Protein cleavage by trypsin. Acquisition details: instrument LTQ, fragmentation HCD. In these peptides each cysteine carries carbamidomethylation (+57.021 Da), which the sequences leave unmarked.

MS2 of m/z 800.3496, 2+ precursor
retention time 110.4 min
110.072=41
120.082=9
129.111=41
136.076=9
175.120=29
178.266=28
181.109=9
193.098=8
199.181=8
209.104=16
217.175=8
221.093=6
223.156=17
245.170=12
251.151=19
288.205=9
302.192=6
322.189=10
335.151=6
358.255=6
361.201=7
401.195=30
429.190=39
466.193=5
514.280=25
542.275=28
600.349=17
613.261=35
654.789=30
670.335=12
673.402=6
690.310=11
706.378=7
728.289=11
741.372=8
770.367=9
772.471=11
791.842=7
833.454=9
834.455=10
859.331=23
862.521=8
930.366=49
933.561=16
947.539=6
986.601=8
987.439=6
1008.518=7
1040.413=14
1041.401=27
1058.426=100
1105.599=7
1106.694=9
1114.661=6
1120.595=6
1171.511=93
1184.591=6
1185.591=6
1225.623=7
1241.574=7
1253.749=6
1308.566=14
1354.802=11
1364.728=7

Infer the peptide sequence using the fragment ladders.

The neutral mass is 1598.685 Da for the 2+ precursor at m/z 800.3496.

y series | from C-terminus | start H2O + H+ (19.018):
y1 175.120: +156.102 = R
y2 335.151: +160.031 = C(+57.02)
y3 466.193: +131.042 = M
y4 613.261: +147.068 = F
y5 728.289: +115.028 = D
y6 859.331: +131.042 = M
y7 930.366: +71.035 = A
y8 1058.426: +128.060 = Q
y9 1171.511: +113.085 = L/I
y10 1308.566: +137.055 = H
MH+ - last y ion: 291.13 = tentatively Q + Y, order unknown

In the b series, reading runs from the N-terminus and begins at a proton (1.007):
b2 221.093: +220.086 = tentatively G + Y, order unknown
b4 429.190: +208.097 = tentatively A + H, order unknown
b5 542.275: +113.085 = L/I
b6 670.335: +128.060 = Q
b7 741.372: +71.037 = A
b9 987.439: +246.067 = tentatively D + M, order unknown

Between the cleavages of b 221.093 and y 1308.566, by the precursor mass: 71.04 = A

Reading, N- to C-terminus: [220.086 Da]AHLQAMDFMCR (unresolved stretches are given as masses). L = Leu or Ile.

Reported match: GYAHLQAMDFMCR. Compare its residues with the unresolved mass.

220.086 = GY (calculated 220.085)
Total: 1598.679 Da calculated, 1598.685 Da from the precursor.

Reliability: near certain
Fragment annotation: 175.12 y1, 335.15 y2, 466.19 y3, 613.26 y4, 728.29 y5, 859.33 y6, 930.37 y7, 1058.43 y8, 1171.51 y9, 1308.57 y10, 654.79 y10(2+), 690.31 y11(2+), 221.09 b2, 429.19 b4, 542.28 b5, 670.34 b6, 741.37 b7, 987.44 b9, 1040.41 y8-H2O, 1041.40 y8-NH3, 193.10 a2, 401.20 a4, 514.28 a5, 791.84 parent-NH3(2+), 181.11 int AH-CO, 209.10 int AH, 223.16 int HL-CO, 251.15 int HL, 322.19 int AHL, 110.07 Imm-H, 120.08 Imm-F, 136.08 Imm-Y